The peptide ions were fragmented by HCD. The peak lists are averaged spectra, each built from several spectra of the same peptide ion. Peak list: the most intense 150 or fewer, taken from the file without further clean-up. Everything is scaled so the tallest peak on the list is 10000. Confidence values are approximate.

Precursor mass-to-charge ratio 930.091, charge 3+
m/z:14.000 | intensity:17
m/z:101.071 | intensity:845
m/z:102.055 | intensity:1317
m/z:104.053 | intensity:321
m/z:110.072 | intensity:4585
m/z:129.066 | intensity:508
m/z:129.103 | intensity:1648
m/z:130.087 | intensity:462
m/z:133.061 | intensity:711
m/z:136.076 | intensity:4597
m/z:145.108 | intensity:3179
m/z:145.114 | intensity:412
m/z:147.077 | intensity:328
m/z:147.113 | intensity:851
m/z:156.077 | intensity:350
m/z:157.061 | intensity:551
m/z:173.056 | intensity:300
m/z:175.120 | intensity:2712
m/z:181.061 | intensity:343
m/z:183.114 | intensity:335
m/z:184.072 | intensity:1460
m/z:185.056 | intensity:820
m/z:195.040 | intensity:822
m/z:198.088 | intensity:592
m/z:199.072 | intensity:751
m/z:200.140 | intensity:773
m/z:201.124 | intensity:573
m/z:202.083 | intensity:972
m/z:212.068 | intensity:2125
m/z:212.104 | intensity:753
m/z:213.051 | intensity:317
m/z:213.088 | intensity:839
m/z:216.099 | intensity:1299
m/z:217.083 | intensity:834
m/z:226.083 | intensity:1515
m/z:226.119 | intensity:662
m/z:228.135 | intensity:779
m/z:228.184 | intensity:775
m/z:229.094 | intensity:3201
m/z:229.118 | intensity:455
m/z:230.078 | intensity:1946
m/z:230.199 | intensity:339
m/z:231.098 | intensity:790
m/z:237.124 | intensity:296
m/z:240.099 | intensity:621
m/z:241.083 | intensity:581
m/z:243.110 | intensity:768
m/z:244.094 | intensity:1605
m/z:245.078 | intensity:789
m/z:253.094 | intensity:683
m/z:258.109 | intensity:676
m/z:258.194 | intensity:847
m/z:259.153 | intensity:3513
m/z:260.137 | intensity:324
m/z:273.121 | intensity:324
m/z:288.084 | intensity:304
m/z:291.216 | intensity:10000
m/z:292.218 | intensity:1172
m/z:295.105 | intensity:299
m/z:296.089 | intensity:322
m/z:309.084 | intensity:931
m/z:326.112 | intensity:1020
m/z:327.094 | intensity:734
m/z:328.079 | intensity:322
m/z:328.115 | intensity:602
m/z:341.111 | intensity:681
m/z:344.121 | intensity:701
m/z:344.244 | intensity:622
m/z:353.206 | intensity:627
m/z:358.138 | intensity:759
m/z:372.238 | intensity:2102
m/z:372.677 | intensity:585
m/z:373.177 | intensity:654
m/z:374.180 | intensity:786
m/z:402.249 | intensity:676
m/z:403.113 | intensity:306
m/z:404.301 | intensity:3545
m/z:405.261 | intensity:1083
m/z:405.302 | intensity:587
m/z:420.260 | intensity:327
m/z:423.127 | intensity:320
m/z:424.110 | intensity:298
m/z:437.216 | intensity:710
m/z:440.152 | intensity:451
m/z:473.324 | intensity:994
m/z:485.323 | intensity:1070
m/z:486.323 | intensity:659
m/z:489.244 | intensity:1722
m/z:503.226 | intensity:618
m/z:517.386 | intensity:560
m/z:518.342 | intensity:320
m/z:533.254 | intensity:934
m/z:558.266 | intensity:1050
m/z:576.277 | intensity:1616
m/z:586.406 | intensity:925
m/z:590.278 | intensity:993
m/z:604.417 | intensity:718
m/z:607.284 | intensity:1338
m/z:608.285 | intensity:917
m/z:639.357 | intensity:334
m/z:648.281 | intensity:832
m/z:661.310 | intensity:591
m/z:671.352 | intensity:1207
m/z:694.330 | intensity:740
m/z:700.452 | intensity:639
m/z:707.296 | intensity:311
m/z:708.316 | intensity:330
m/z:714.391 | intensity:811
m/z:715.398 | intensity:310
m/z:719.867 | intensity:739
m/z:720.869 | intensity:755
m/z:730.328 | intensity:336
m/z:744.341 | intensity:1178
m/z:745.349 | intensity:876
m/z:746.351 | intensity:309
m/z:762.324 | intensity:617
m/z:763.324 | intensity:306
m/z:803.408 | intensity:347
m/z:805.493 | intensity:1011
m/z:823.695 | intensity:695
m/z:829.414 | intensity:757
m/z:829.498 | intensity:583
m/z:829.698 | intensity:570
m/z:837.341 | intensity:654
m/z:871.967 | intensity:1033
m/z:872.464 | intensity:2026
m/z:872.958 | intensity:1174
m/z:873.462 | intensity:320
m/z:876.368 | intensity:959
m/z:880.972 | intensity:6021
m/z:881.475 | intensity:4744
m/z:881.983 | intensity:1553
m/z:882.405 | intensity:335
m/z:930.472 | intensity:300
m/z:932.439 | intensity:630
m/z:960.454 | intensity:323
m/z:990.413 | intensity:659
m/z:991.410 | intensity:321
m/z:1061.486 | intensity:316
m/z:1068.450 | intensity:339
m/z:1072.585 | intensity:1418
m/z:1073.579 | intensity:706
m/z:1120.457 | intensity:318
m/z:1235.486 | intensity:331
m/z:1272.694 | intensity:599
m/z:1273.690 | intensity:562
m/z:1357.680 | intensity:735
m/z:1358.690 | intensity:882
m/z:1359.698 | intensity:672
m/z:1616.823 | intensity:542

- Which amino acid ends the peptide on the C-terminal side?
  K = lysine.

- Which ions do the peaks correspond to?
  101.071	imm(Q)
102.055	imm(E)
136.076	imm(Y)
145.108	intact tag
230.199	a1
258.194	b1
291.216	y1
292.218	y1 M+1
344.121	DNN internal
358.138	NNE internal
404.301	y2
405.302	y2 M+1
517.386	y3
533.254	b3
586.406	y4-H2O
604.417	y4
648.281	b4
700.452	y5-H2O
762.324	b5
763.324	b5 M+1
805.493	y6
876.368	b6
990.413	b7
991.410	b7 M+1

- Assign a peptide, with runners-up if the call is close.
  [iTRAQ4plex]-IC[Carbamidomethyl]DDNNNEDTYQNNESNSIIK[iTRAQ4plex]
Probability: 99%

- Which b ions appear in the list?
  b1, b3, b4, b5, b6 and b7.

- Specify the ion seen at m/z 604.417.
  m/z: 604.417 | Ion: y4 | Description: the last 4 residues (SIIK), charge 1+